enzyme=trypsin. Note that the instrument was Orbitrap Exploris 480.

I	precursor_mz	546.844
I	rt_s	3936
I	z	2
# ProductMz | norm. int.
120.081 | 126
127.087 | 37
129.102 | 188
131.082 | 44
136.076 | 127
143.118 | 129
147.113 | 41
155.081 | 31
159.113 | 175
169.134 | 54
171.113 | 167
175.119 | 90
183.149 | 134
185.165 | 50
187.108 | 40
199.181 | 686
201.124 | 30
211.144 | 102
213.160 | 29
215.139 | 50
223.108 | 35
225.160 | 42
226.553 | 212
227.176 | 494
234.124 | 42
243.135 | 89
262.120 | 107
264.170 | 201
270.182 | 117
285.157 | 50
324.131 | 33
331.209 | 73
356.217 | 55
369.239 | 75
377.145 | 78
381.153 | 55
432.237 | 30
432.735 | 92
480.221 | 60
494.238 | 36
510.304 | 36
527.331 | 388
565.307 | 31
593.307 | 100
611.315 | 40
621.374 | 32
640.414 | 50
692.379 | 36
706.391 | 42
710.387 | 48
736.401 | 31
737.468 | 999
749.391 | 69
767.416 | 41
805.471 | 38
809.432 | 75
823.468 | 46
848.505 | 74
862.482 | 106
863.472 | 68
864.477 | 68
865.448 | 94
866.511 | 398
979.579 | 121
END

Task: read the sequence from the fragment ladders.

For precursor m/z 546.844 and charge 2+: neutral mass 1091.673 Da.

y ladder from the C-terminus, baseline water + proton = 19.018:
y1 175.119: +156.101 = R
y 331.209: +156.090 = perhaps R, or G + V (order unknown)
y 527.331: +196.122 = perhaps P + V (order unknown)
y 640.414: +113.083 = L/I
y 737.468: +97.054 = P
y 866.511: +129.043 = E
Spacing between the final y ion and MH+: 226.17 = perhaps L/I + L/I

Take a proton (1.007) as the start and read the b series from the N-terminus:
b2 227.176: +226.169 = perhaps L/I + L/I
b3 356.217: +129.041 = E

What the steps support is [gap 226.169]EPL[gap 196.122][gap 156.090]R; they leave the rest open. L = Leu or Ile.

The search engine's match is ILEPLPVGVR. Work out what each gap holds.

226.169: IL, 226.168 by calculation
196.122: PV, 196.121 by calculation
156.090: GV, 156.090 by calculation
The whole peptide comes to 1091.670 Da, against 1091.673 measured.

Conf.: 99%
Fragment matches:
  175.12 y1+
  331.21 y3+
  527.33 y5+
  264.17 y5++
  640.41 y6+
  737.47 y7+
  369.24 y7++
  866.51 y8+
  227.18 b2+
  356.22 b3+
  510.30 y5-NH3+
  848.51 y8-H2O+
  199.18 a2+
  183.15 int PL-CO
  211.14 int PL
  215.14 int LE-CO
  243.14 int LE